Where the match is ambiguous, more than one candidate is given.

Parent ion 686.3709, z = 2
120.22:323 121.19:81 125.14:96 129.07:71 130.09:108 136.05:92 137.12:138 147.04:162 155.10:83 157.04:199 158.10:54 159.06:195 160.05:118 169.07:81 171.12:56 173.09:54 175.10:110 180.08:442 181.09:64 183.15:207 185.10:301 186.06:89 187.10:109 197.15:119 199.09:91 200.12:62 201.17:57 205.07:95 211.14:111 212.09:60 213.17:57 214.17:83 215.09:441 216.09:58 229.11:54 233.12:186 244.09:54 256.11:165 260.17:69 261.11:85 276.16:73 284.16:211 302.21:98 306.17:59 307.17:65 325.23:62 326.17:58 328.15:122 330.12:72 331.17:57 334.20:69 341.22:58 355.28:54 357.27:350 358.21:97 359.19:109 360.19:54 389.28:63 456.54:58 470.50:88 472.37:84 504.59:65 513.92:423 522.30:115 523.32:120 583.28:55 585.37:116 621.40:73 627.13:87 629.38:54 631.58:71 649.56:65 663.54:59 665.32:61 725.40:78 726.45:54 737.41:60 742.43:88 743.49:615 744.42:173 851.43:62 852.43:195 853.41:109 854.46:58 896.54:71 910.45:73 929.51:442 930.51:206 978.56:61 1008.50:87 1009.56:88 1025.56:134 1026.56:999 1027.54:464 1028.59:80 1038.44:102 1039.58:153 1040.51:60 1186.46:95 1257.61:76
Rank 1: MTLPWGTLSSLR[+10.0083]
Reliability: 99%
Mods: a heavy SILAC label on R12 | Chemical formula: C55[13C]6H100N12[15N]4O17S | Calculated mass: 1370.7256 Da | Share of listed intensity explained: 39% | Protein: Lysine-specific demethylase 9 (RSBN1, Q5VWQ0) | Neutral mass: 1370.727 Da | Order not fixed by the main ion series: M1-T2, G6-T7, S9-L11
Interpreted peaks: 159.06 immonium W | 185.10 y1 | 205.07 a2 | 215.09 b2-H2O | 233.12 b2 | 328.15 b3-H2O | 472.37 y4 | 513.92 y9²⁺ | 585.37 y5 | 629.38 b5 | 725.40 y7-H2O | 743.49 y7 | 744.42 y7 iso1 | 929.51 y8 | 930.51 y8 iso1 | 1009.56 y9-NH3 | 1026.56 y9 | 1027.54 y9 iso1

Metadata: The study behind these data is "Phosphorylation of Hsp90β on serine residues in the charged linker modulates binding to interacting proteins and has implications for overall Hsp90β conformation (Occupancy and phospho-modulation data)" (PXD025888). Organism: Homo sapiens. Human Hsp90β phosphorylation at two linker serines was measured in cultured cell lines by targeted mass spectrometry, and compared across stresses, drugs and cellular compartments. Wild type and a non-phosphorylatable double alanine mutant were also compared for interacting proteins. Data were collected on Orbitrap Fusion. Fragments were measured at unit resolution, so match them within 0.5 m/z.